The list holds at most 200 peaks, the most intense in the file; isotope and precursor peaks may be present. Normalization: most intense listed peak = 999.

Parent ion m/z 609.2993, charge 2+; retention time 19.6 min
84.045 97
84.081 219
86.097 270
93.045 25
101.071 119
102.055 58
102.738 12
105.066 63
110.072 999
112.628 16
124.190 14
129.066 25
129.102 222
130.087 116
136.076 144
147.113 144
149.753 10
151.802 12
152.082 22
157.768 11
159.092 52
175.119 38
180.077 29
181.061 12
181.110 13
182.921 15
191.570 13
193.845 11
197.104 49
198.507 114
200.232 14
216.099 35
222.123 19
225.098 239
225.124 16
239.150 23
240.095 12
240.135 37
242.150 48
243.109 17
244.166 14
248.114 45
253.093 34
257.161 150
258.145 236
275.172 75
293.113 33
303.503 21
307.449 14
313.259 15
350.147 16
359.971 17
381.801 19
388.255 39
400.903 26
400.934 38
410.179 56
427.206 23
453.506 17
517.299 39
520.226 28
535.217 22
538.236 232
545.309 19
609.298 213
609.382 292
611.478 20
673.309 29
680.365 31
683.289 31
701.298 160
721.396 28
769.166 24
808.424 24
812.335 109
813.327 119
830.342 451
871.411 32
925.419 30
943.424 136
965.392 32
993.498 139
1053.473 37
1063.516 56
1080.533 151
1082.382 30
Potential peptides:
1. HSANQYEIQK | 99%
Modifications: none
Formula: C52H80N16O18
Backbone bonds with an ion: 8 of 9
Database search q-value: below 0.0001
Precursor neutral mass: 1216.584 Da
Annotated peaks: 84.045 immonium E-H2O, 84.081 immonium K-NH3, 86.097 immonium L/I, 101.071 immonium Q, 102.055 immonium E, 110.072 immonium H, 129.102 y1-H2O, 130.087 y1-NH3, 136.076 immonium Y, 147.113 y1, 197.104 a2, 225.098 b2, 242.150 int IQ, 243.109 int NQ, 257.161 y2-H2O, 258.145 y2-NH3, 275.172 y2, 293.113 int YE, 388.255 y3, 410.179 b4, 517.299 y4, 520.226 b5-H2O, 535.217 int NQYE, 538.236 b5, 609.298 parent^2, 673.309 a6, 680.365 y5, 683.289 b6-H2O, 701.298 b6, 808.424 y6, 812.335 b7-H2O, 830.342 b7, 925.419 b8-H2O, 943.424 b8, 993.498 y8, 1053.473 b9-H2O, 1080.533 y9

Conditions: The sample comes from Schistosoma mansoni. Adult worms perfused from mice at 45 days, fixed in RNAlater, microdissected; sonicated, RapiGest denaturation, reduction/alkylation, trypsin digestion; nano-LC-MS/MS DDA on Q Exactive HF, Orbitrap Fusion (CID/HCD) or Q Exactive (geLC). Sample conditions: material: esophageal fragment; time: adult, 45 days after mouse infection. The peptides come from proteins digested with trypsin.